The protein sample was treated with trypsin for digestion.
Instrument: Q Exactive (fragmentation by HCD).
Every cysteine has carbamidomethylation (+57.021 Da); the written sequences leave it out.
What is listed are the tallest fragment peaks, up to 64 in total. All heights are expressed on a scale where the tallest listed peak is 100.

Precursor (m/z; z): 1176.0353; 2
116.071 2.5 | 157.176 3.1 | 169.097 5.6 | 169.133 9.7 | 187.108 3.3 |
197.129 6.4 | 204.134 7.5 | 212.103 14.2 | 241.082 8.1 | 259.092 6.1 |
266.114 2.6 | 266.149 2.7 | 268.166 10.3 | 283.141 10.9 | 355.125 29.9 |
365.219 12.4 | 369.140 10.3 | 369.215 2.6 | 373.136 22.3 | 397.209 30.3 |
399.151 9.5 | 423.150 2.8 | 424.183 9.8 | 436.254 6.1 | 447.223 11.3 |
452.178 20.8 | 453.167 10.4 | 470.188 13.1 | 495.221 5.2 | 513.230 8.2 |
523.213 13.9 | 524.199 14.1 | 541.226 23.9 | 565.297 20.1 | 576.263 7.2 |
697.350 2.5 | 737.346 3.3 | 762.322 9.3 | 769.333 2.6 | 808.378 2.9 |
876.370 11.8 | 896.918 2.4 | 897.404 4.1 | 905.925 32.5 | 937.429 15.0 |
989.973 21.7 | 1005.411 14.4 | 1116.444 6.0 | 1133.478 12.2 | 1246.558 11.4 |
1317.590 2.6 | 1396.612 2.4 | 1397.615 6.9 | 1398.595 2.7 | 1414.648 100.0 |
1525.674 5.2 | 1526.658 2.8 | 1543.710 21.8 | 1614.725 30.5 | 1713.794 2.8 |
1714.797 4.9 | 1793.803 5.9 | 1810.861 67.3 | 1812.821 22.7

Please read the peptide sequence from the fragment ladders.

The precursor's neutral mass is 2350.056 Da, given m/z 1176.0353 and charge 2+.

Stepping through the y ions from the C-terminus, beginning from water plus a proton (19.018):
y2 204.134: +185.116 = tentatively G + K, order unknown
y? 447.223: +243.089 = tentatively D + Q, or E + N, or G + W, order unknown
y? 576.263: +129.040 = E
y? 762.322: +186.059 = tentatively A + D, or E + G, order unknown
y? 876.370: +114.048 = N
y? 1005.411: +129.041 = E
y? 1133.478: +128.067 = Q
y? 1246.558: +113.080 = L/I
y? 1317.590: +71.032 = A
y? 1414.648: +97.058 = P
y? 1614.725: +200.077 = tentatively A + E, order unknown
y? 1713.794: +99.069 = V
y? 1810.861: +97.067 = P
MH+ minus the last y ion: 540.20 = an unassigned stretch

b ions read from the N-terminal end; the starting point is a proton (1.007):
b2 259.092: +258.085 = a gap consistent with E + E
b3 373.136: +114.044 = N
b4 470.188: +97.052 = P
b5 541.226: +71.038 = A
b7 737.346: +196.120 = tentatively P + V, order unknown
b8 808.378: +71.032 = A
b9 937.429: +129.051 = E

These steps get as far as <gap 258.085>NPAPVAEPALQEN<gap 186.059>E<gap 243.089><gap 185.116>, leaving the gaps open. Read L as L or I.

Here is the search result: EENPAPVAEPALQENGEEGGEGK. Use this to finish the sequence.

EE accounts for the 258.085 gap (calc. 258.085).
GE accounts for the 186.059 gap (calc. 186.064).
GGE accounts for the 243.089 gap (calc. 243.086).
GK accounts for the 185.116 gap (calc. 185.116).
Peptide mass: 2350.056 Da (calculated).

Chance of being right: 0.99
Fragment annotation: [(169.10, "int PA"), (169.13, "int PV-CO"), (187.11, "y2-NH3"), (197.13, "int PV"), (204.13, "y2"), (212.10, "int NP"), (241.08, "b2-H2O"), (259.09, "b2"), (266.15, "int PAP"), (268.17, "int APV"), (283.14, "int NPA"), (355.13, "b3-H2O"), (365.22, "int PAPV"), (373.14, "b3"), (397.21, "int PVAE"), (436.25, "int PAPVA"), (447.22, "y5"), (452.18, "b4-H2O"), (453.17, "b4-NH3"), (470.19, "b4"), (513.23, "a5"), (523.21, "b5-H2O"), (524.20, "b5-NH3"), (541.23, "b5"), (565.30, "int PAPVAE"), (576.26, "y6"), (737.35, "b7"), (762.32, "y8"), (808.38, "b8"), (876.37, "y9"), (896.92, "y18-H2O^2"), (897.40, "y18-NH3^2"), (905.93, "y18^2"), (937.43, "b9"), (989.97, "y20^2"), (1005.41, "y10"), (1116.44, "y11-NH3"), (1133.48, "y11"), (1246.56, "y12"), (1317.59, "y13"), (1397.62, "y14-NH3"), (1414.65, "y14"), (1525.67, "y15-H2O"), (1526.66, "y15-NH3"), (1614.73, "y16"), (1713.79, "y17"), (1714.80, "y17+i"), (1793.80, "y18-NH3"), (1810.86, "y18")]